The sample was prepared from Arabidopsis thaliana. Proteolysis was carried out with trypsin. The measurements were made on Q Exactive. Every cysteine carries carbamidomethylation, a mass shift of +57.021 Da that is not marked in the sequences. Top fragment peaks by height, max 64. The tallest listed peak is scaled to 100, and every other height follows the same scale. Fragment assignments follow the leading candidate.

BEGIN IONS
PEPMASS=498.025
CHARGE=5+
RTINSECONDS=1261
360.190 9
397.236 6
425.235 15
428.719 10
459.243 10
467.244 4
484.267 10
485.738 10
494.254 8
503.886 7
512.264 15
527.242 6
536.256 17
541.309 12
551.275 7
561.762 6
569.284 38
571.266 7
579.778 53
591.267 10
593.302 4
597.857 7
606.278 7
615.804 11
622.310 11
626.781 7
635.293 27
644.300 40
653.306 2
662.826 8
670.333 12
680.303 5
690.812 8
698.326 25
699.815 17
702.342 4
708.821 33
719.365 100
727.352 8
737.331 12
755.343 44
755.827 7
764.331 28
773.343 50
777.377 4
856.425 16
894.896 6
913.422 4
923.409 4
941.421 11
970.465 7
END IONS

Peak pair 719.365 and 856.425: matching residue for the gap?
The gap equals 137.060 and corresponds to histidine (H), which has a residue mass of 137.059.

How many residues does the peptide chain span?
Residues: 22.

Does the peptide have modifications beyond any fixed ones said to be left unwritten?
The answer is no.

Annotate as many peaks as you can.
m/z 459.243: y3
m/z 622.310: y4
m/z 719.365: y5
m/z 360.190: y5^2
m/z 856.425: y6
m/z 428.719: y6^2
m/z 970.465: y7
m/z 485.738: y7^2
m/z 536.256: y8^2
m/z 579.778: y9^2
m/z 644.300: y10^2
m/z 708.821: y11^2
m/z 773.343: y12^2
m/z 894.896: y14^2
m/z 512.264: b6
m/z 569.284: b7
m/z 698.326: b8
m/z 755.343: b9
m/z 941.421: b10
m/z 702.342: y5-NH3
m/z 571.266: y9-NH3^2
m/z 635.293: y10-H2O^2
m/z 699.815: y11-H2O^2
m/z 764.331: y12-H2O^2
m/z 494.254: b6-H2O
m/z 551.275: b7-H2O
m/z 680.303: b8-H2O
m/z 737.331: b9-H2O
m/z 923.409: b10-H2O
m/z 484.267: a6
m/z 670.333: a8
m/z 727.352: a9

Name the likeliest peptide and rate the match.
RPGGGSGEGWEEESTNHPYHFR
Estimated confidence: confident, 99%